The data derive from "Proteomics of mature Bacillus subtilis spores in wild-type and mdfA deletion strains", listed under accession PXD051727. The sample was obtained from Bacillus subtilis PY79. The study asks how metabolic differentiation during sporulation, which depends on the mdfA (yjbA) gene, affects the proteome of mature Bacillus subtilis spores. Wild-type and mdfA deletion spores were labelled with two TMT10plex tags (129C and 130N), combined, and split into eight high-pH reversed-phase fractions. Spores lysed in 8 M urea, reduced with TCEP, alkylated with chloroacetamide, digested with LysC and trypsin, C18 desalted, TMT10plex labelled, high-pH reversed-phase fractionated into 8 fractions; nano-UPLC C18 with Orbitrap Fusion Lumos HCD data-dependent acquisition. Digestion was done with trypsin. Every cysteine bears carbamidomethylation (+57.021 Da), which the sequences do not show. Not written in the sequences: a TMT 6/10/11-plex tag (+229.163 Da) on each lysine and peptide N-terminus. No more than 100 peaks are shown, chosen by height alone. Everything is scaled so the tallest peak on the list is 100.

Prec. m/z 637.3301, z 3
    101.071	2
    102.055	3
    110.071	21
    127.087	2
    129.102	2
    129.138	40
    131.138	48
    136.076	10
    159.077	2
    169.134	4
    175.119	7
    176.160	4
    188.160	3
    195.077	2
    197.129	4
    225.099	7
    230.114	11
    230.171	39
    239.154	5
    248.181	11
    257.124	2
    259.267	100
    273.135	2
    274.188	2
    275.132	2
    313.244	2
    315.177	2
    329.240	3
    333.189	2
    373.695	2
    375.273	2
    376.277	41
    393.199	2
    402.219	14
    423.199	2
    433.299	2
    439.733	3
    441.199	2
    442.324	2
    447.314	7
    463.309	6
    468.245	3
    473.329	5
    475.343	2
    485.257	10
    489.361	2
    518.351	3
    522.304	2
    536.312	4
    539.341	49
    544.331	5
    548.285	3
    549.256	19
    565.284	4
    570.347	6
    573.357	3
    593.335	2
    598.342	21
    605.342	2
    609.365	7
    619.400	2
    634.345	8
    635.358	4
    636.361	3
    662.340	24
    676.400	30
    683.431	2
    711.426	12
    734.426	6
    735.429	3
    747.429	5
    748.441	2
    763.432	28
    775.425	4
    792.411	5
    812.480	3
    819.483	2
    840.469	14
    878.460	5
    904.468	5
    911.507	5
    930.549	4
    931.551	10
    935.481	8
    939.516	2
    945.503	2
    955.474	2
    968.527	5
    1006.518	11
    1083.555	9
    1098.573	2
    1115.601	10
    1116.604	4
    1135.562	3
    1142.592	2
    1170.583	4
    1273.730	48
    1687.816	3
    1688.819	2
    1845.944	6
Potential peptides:
#1 GDM(ox)IIEAGN(deam)SHYK | firm
Modified residues: oxidation on M3 and deamidation on N9; Formula: C77[13C]8H134N18[15N]2O27S; Precursor mass error: +1.4 ppm; Explained intensity: 56%; Bonds covered: 11 of 12; Source protein: Putative 6-phosphogluconate dehydrogenase YqeC (yqeC, P54448); Position in protein: 86-98; Organism: Bacillus subtilis; Measured neutral mass: 1908.968 Da; Order not fixed by the main ion series: G1-D2
Annotated peaks: 102.055: Imm-E, 110.071: Imm-H, 129.138: tag reporter, 131.138: tag reporter, 136.076: Imm-Y, 230.171: cleaved tag, 376.277: y1, 402.219: b2, 439.733: y5++, 468.245: y6++, 485.257: b3-CH4SO, 539.341: y2, 549.256: b3, 598.342: b4-CH4SO, 634.345: a4, 662.340: b4, 676.400: y3, 711.426: b5-CH4SO, 747.429: a5, 763.432: y4, 775.425: b5, 840.469: b6-CH4SO, 878.460: y5, 904.468: b6, 911.507: b7-CH4SO, 935.481: y6, 968.527: b8-CH4SO, 1006.518: y7, 1083.555: b9-CH4SO, 1135.562: y8, 1170.583: b10-CH4SO